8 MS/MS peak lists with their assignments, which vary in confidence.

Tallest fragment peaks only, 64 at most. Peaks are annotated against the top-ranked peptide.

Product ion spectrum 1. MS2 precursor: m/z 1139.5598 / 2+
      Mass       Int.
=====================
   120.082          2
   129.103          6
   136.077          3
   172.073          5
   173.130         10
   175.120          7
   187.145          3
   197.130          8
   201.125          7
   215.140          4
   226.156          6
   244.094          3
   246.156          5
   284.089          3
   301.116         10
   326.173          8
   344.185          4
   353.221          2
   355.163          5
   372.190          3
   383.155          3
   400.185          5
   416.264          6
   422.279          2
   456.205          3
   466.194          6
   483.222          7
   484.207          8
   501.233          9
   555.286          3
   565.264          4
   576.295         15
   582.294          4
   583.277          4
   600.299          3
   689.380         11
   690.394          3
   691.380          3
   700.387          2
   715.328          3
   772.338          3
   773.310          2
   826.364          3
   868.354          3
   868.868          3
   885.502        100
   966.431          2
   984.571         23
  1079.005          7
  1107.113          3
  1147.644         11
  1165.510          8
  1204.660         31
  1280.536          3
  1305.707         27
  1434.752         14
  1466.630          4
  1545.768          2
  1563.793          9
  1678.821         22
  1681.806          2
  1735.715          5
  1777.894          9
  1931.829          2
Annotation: Imm-Y (136.077) | GN internal (172.073) | a2 (173.130) | y1 (175.120) | VP internal (197.130) | b2 (201.125) | NE internal (244.094) | y2 (246.156) | GNE internal (301.116) | b4-NH3 (355.163) | b4 (372.190) | VGNE internal (400.185) | y4 (416.264) | b5-H2O (483.222) | b5-NH3 (484.207) | b5 (501.233) | y5 (576.295) | b6-H2O (582.294) | b6-NH3 (583.277) | b6 (600.299) | y6 (689.380) | b7 (715.328) | b8-H2O (826.364) | y8 (885.502) | y9 (984.571) | y10 (1147.644) | y11 (1204.660) | y12 (1305.707) | y13 (1434.752) | y14 (1563.793) | y15 (1678.821) | y16 (1777.894)
Ranking:
1. TVGNEVDEETGYVPVIC(+57.02)GIAR (0.99)

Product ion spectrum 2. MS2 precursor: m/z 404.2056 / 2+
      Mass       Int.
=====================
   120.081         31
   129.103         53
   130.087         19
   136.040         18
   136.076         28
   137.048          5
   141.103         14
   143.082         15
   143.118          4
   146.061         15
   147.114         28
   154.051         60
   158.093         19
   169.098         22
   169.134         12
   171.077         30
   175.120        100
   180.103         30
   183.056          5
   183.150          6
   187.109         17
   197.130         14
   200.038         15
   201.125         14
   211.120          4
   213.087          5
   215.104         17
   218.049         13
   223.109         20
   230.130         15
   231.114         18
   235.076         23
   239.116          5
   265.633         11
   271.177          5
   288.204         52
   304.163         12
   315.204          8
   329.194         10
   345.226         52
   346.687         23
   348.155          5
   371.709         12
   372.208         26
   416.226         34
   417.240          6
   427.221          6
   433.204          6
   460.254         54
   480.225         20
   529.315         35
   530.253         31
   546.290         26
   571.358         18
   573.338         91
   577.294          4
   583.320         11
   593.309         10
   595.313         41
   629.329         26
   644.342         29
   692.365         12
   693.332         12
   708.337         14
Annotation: y1-NH3 (158.093) | b2-CH4SO (171.077) | y1 (175.120) | b2 (235.076) | y3 (345.226) | precursor-CH4SO^2 (372.208) | y4 (460.254) | y5 (573.338)
Ranking:
1. SM(+15.99)IDVAR (0.95)

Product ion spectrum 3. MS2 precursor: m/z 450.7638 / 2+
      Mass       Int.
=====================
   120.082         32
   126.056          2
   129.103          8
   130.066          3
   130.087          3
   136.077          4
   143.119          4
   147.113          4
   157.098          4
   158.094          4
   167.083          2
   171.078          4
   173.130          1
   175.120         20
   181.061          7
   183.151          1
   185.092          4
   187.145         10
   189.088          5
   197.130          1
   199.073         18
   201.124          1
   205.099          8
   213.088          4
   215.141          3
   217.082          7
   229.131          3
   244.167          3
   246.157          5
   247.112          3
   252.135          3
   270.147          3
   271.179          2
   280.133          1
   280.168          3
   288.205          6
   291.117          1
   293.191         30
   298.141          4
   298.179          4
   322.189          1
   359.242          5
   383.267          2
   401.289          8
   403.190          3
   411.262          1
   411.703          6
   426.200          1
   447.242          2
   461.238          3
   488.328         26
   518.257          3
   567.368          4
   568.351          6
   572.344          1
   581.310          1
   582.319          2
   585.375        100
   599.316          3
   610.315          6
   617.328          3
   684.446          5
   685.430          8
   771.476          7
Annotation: PS-CO internal (157.098) | y1-NH3 (158.094) | PS-H2O internal (167.083) | SL-CO internal (173.130) | y1 (175.120) | PS internal (185.092) | a2 (189.088) | VP internal (197.130) | b2-H2O (199.073) | SL internal (201.124) | b2 (217.082) | y2-NH3 (271.179) | PSL-H2O internal (280.168) | y2 (288.205) | y5^2 (293.191) | b3-H2O (298.141) | PSL internal (298.179) | y3 (401.289) | PSLL internal (411.262) | y5-H2O (567.368) | y5-NH3 (568.351) | y5 (585.375) | y6 (684.446) | y7 (771.476)
Ranking:
1. ESVPSLLR (0.99)

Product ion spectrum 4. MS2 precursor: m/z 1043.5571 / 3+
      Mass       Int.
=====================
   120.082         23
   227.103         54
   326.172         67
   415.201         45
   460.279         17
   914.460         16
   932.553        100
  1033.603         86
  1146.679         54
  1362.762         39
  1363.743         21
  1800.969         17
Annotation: PE internal (227.103) | PEV internal (326.172) | APM(+15.99)V internal (415.201) | y4 (460.279) | b10 (914.460) | y8 (932.553) | y9 (1033.603) | y10 (1146.679) | y12 (1362.762)
Ranking:
1. GELSATAVNAPM(+15.99)VAPEVLSELTPYIVLAEK (0.60)

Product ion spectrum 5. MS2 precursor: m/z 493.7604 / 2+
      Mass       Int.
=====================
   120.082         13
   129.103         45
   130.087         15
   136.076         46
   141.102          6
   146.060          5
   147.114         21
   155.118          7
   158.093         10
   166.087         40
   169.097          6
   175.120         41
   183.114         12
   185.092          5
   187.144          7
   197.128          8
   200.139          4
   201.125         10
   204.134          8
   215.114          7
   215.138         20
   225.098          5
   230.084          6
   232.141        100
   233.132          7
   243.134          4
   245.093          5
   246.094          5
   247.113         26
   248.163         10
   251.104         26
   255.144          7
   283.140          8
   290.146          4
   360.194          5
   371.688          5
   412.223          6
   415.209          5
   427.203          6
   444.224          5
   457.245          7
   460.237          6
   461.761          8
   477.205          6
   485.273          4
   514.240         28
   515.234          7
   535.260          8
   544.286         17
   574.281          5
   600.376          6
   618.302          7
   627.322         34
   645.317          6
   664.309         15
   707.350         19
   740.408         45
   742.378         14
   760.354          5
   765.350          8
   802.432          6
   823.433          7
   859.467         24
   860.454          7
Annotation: y1-NH3 (158.093) | y1 (175.120) | b2-CH4SO (183.114) | b2 (247.113) | y2 (290.146) | b3 (360.194) | y7-CH4SO^2 (412.223) | y3 (427.203) | y7^2 (444.224) | precursor-CH4SO^2 (461.761) | y4 (514.240) | y5 (627.322) | y6 (740.408)
Ranking:
1. VM(+15.99)ILSHDR (0.99)

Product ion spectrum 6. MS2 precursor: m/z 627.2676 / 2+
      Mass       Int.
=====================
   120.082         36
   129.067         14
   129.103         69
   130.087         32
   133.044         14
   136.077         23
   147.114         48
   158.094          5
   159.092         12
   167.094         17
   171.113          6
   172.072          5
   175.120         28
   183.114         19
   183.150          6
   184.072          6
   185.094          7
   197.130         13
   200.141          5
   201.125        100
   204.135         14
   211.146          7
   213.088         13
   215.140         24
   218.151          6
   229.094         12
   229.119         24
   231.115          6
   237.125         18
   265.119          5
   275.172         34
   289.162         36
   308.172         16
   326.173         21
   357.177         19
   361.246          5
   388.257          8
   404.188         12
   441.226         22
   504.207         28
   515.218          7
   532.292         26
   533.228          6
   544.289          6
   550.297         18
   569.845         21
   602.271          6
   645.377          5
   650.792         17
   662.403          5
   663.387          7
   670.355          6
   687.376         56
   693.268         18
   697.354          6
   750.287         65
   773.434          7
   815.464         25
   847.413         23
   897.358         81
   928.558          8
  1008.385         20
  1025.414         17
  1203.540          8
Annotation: Imm-F (120.082) | Imm-C(cam) (133.044) | y1-NH3 (158.094) | y1 (175.120) | a2 (201.125) | b2 (229.119) | y3 (289.162) | b3 (357.177) | y4 (404.188) | y9-H2O^2 (504.207) | y5-H2O (515.218) | y5 (533.228) | y6 (693.268) | y7 (750.287) | y8 (897.358) | y9-NH3 (1008.385) | y9 (1025.414)
Ranking:
1. DIQFGC(+57.02)EDGGR (0.99)

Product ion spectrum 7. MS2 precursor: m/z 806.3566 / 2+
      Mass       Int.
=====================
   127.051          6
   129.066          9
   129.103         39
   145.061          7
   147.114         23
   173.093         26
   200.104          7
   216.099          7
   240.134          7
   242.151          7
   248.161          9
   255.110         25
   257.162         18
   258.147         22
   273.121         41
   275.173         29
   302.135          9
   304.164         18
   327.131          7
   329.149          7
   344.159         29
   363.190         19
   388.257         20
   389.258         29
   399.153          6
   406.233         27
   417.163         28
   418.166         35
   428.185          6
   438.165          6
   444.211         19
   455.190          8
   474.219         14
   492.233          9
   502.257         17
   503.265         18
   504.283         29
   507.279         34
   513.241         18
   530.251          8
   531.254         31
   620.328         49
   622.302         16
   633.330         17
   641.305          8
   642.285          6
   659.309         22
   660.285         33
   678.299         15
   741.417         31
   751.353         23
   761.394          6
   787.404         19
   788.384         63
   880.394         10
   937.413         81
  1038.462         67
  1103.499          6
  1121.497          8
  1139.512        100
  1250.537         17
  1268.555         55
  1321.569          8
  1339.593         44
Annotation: b2-H2O (127.051) | y1-H2O (129.103) | b2 (145.061) | y1 (147.114) | AT internal (173.093) | QA internal (200.104) | SQ internal (216.099) | y2 (248.161) | b3-H2O (255.110) | b3 (273.121) | AET internal (302.135) | b4-NH3 (327.131) | QAE internal (329.149) | b4 (344.159) | y4 (406.233) | TGEE internal (417.163) | b5-H2O (455.190) | y5 (507.279) | y6 (622.302) | y7 (751.353) | y8 (880.394) | y9 (937.413) | y10 (1038.462) | y11-H2O (1121.497) | y11 (1139.512) | y12-H2O (1250.537) | y12 (1268.555) | y13-H2O (1321.569) | y13 (1339.593)
Ranking:
1. GSQAETTGEEDTSATK (0.99)

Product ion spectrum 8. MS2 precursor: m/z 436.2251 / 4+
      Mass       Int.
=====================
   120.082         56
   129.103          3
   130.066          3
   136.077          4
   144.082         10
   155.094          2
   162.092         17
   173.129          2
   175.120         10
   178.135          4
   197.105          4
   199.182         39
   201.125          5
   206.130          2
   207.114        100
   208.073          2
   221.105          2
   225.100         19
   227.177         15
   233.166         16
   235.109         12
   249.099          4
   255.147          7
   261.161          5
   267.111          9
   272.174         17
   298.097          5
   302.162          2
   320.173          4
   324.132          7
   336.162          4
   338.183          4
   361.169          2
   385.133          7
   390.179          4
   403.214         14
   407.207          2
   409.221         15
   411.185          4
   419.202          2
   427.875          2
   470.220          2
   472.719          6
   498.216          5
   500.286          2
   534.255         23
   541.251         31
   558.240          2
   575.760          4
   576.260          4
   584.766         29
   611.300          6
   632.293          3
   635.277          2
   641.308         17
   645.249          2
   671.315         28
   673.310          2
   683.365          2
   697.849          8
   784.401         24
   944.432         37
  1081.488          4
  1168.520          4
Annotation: Imm-F (120.082) | LS-CO internal (173.129) | y1 (175.120) | SH-CO internal (197.105) | IL-CO internal (199.182) | LS internal (201.125) | a2 (207.114) | SH internal (225.100) | IL internal (227.177) | FI-CO internal (233.166) | b2 (235.109) | y2-NH3 (255.147) | FI internal (261.161) | y2 (272.174) | HC(+57.02) internal (298.097) | LSH-H2O internal (320.173) | y5^2 (336.162) | LSH internal (338.183) | y8^3 (361.169) | SHC(+57.02) internal (385.133) | y9^3 (390.179) | y3 (403.214) | HC(+57.02)L internal (411.185) | y10^3 (427.875) | y7^2 (472.719) | LSHC(+57.02) internal (498.216) | y4 (534.255) | y8^2 (541.251) | y9-H2O^2 (575.760) | y9-H2O^2 M+1 (576.260) | y9^2 (584.766) | y10^2 (641.308) | y5 (671.315) | y11^2 (697.849) | y6 (784.401) | y7 (944.432) | y8 (1081.488) | y9 (1168.520)
Ranking:
1. SFILLSHC(+57.02)LHMMPR (0.99)

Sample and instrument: The sample was taken from Arabidopsis thaliana. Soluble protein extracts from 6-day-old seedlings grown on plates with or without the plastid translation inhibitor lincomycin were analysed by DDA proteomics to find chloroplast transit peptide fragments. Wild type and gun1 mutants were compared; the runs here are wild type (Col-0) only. enzyme=trypsin. These spectra were measured on Q Exactive.